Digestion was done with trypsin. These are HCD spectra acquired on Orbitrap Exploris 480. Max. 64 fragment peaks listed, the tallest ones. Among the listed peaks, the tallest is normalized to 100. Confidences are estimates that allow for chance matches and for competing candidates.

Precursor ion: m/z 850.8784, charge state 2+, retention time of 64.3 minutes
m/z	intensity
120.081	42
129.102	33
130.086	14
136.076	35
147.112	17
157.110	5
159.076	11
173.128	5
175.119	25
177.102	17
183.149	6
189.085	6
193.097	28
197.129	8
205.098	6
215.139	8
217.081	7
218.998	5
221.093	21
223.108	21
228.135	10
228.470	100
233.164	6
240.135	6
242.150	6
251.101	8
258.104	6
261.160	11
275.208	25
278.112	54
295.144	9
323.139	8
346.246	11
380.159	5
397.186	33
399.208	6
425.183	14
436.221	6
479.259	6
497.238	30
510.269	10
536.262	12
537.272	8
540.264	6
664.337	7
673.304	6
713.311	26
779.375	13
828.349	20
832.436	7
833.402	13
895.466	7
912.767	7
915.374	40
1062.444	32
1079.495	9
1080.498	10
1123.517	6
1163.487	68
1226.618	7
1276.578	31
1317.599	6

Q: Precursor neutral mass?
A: Result 1699.742 Da; calc: (m/z − 1.00728) × 2.

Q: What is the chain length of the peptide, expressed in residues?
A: Residues: 15.

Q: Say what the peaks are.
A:
m/z 147.112: y1
m/z 275.208: y2
m/z 346.246: y3
m/z 497.238: y4
m/z 713.311: y6
m/z 828.349: y7
m/z 915.374: y8
m/z 1062.444: y9
m/z 1163.487: y10
m/z 1276.578: y11
m/z 221.093: b2
m/z 278.112: b3
m/z 425.183: b4
m/z 129.102: y1-H2O
m/z 130.086: y1-NH3
m/z 193.097: a2
m/z 397.186: a4
m/z 177.102: internal-GF-CO
m/z 189.085: internal-SE-CO
m/z 197.129: internal-IT-H2O
m/z 205.098: internal-GF
m/z 215.139: internal-IT
m/z 217.081: internal-SE
m/z 233.164: internal-FI-CO
m/z 261.160: internal-FI
m/z 120.081: imm(F)
m/z 136.076: imm(Y)

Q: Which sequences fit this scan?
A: GYGFITFSDSEC(triox)AKK [fairly confident]

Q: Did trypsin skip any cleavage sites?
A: Yes, 1; the enzyme did not cut after K14.

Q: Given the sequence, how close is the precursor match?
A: The error is +1.3 ppm relative to the theoretical m/z of 850.8773.